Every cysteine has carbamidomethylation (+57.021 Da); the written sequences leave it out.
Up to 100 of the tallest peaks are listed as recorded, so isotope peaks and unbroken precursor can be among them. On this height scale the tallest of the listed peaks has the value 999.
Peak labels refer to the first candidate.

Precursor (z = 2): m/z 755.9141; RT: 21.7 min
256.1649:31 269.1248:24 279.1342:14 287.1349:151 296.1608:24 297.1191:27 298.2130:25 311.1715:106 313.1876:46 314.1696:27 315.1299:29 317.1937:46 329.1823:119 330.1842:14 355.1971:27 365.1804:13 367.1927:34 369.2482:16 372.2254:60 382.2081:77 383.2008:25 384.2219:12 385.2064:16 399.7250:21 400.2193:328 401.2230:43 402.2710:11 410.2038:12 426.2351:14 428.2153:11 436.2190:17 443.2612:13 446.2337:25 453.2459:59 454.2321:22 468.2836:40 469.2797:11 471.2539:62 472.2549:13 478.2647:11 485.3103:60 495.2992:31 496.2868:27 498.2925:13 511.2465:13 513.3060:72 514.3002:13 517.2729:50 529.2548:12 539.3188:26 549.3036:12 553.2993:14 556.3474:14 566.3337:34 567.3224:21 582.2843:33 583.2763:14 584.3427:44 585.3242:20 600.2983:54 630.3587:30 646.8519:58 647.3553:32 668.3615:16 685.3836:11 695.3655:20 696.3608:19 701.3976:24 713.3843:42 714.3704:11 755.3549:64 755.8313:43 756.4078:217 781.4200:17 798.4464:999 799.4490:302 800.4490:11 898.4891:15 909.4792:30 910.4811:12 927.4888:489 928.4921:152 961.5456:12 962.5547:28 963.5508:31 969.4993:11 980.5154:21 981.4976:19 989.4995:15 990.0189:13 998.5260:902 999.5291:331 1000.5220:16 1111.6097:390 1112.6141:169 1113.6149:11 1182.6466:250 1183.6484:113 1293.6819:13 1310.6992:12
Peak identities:
y3 +AAR: 317.1937
y4 +E: 446.2337
y5 +A: 517.2729
y6 +L: 630.3587
y7 +A: 701.3976
y8 +P: 798.4464
y8^2+: 399.7250
y9 +E: 927.4888
y10 +A: 998.5260
y11 +L: 1111.6097
y12 +A: 1182.6466
y13 +Q: 1310.6992
b3 +LSQ: 329.1823
b4 +A: 400.2193
b5 +L: 513.3060
b6 +A: 584.3427
b7 +E: 713.3843
y8-17: 781.4200
y9-18: 909.4792
y10-18: 980.5154
y10-17: 981.4976
y13-17: 1293.6819
y13-18^2+: 646.8519
b3-18: 311.1715
b4-18: 382.2081
b6-18: 566.3337
b7-18: 695.3655
a4: 372.2254
a5: 485.3103
a6: 556.3474
a7: 685.3836
int. ALA: 256.1649
int. SQA-18: 269.1248
int. SQA: 287.1349
int. LAE-18: 296.1608
int. QAL: 313.1876
int. LAE: 314.1696
int. QALA: 384.2219
int. ALAE: 385.2064
int. PALAEA: 553.2993
b3 isotope: 330.1842
b4 isotope: 401.2230
y13-18^2+ isotope: 647.3553
y8 isotope: 799.4490
y8 2nd isotope: 800.4490
y9-18 isotope: 910.4811
y9 isotope: 928.4921
y10 isotope: 999.5291
y11 isotope: 1112.6141
y11 2nd isotope: 1113.6149
y12 isotope: 1183.6484
ID: LSQALAEPALAEAAR
Conf.: near certain, 99%
Modifications: none | Formula: C65H111N19O22 | Matched intensity: 82% | Neutral mass: 1509.814 Da | Residues whose order the peaks leave open: L1-S2, A13-R15

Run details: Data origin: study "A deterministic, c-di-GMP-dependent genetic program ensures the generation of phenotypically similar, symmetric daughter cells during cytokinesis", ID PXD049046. Sampled organism(s): Myxococcus xanthus. Cells with biotin 100 µM and cephalexin 35 µg/ml for 4 h; RIPA lysis, streptavidin bead enrichment, on-bead trypsin digest, C18 desalting; nanoLC C18 40 min gradient, Orbitrap Exploris 480, data-dependent acquisition. Sample conditions: material: cells; treatment: biotin 100 µM and cephalexin 35 µg/ml; time: 4 h; medium: 1% CTT liquid medium; extract: streptavidin enrichment of biotinylated proteins, on-bead tryptic digest. The protein sample was treated with trypsin for digestion. Instrument used: Orbitrap Exploris 480. Fragmentation used: HCD.